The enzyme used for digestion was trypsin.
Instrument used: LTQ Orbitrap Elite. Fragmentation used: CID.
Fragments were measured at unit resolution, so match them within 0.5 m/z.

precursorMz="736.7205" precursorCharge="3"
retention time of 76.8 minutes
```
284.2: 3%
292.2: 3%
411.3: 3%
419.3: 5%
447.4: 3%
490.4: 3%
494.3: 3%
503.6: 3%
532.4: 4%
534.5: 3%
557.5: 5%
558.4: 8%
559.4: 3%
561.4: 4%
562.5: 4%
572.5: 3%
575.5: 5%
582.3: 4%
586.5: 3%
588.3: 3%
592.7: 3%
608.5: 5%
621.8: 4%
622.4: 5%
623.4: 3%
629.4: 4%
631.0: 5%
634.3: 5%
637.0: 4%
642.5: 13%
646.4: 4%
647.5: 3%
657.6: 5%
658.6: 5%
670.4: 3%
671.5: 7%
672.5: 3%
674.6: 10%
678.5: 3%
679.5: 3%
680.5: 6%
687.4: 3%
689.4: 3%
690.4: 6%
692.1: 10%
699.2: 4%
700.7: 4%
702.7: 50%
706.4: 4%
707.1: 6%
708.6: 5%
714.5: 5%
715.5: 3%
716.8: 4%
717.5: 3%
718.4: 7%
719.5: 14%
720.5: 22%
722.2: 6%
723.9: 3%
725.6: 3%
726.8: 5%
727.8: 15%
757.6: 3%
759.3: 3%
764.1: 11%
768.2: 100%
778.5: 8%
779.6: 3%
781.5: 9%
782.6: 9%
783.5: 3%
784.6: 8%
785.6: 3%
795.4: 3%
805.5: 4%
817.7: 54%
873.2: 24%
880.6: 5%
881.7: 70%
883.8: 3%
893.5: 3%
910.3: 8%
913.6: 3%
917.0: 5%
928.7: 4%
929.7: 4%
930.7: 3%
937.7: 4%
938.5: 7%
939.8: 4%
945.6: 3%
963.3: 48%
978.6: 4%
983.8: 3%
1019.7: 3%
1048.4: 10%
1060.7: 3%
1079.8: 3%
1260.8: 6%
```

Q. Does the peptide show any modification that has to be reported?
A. Nope.

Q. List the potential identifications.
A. IGLYQVMPVSDAMRDIIMR
Chance of being right: 99%

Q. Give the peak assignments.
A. 768.2 y13++, 881.7 y15++, 817.7 y14++, 702.7 y12++, 963.3 y16++, 642.5 y16+++, 1048.4 y18++, 781.5 b14++, 558.4 b5-NH3, 575.5 b5, 805.5 b7, 532.4 y4, 284.2 b3, 559.4 b5-NH3 isotope, 447.4 b4

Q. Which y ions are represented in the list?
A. y4, y12, y13, y14, y15, y16 and y18.

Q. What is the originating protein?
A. Type IV-A pilus assembly ATPase PilB (BAE30_13115, A0A1E7YSX0), residues 507 to 525; number of other genes with the same peptide: 1.